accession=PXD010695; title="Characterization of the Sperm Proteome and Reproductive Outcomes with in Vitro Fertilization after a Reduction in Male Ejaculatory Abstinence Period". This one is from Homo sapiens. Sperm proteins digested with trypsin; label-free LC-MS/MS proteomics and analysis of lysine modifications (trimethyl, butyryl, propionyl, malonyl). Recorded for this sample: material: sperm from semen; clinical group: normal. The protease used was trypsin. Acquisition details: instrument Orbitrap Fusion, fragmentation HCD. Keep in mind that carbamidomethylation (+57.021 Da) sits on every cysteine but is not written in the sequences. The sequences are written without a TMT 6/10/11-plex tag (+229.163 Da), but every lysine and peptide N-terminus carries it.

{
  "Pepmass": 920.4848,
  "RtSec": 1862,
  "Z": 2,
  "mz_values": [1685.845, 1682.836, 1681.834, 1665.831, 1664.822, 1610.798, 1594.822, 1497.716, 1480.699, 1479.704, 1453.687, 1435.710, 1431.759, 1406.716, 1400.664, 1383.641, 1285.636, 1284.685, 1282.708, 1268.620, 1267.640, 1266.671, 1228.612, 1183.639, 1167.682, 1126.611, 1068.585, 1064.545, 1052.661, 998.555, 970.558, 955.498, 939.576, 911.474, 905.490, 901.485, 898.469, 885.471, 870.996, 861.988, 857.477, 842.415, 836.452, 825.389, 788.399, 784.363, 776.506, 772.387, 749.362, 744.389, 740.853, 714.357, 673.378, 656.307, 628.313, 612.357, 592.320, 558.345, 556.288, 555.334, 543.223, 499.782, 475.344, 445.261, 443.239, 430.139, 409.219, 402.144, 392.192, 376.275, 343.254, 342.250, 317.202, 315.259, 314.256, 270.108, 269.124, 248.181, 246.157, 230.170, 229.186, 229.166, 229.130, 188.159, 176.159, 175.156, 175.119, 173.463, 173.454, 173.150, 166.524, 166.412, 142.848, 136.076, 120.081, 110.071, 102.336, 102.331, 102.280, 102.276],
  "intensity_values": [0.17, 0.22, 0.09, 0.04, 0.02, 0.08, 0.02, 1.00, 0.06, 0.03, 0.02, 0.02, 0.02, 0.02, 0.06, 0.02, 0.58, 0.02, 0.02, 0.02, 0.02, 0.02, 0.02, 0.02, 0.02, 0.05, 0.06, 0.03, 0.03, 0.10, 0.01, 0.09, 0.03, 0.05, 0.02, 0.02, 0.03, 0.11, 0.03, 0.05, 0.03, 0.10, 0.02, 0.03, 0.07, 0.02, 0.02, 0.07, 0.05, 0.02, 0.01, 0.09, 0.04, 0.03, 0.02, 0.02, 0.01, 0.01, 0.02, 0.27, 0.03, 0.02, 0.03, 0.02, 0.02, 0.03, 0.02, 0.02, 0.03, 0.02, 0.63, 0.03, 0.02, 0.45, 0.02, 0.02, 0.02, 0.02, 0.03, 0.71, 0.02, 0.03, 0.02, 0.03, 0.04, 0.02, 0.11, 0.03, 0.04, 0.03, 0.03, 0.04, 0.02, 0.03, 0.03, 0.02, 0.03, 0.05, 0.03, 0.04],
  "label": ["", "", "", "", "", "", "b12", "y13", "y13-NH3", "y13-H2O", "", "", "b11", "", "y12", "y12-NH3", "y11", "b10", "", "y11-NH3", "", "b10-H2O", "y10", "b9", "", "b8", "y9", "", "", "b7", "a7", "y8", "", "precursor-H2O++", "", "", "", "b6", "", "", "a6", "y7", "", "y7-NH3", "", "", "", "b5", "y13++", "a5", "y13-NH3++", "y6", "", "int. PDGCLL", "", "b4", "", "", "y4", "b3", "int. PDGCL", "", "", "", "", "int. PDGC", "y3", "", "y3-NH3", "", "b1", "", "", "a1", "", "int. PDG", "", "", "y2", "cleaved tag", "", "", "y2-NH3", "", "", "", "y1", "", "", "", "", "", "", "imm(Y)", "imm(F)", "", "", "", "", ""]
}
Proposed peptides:
1. LPDGCLLQGTFYAR: 0.99
PTMs: only the fixed ones
Theoretical neutral mass: 1838.9552 Da
Share of listed intensity explained: 73%
Protein match: UBX domain-containing protein 6 (UBXN6, Q9BZV1)
Location: 343-356
Taxon: Homo sapiens
Observed mass: 1838.955 Da
Residues the ladder does not order: none
Looks chimeric with: SQIDDLYSTIKV, 2+, precursor 920.53. Ions: b2 (445.261) | y2 (475.344) | b3 (558.345) | y5 (776.506) | b5 (788.399) | b6 (901.485) | y6 (939.576) | y7 (1052.661) | b7 (1064.545) | y8 (1167.682) | y9 (1282.708)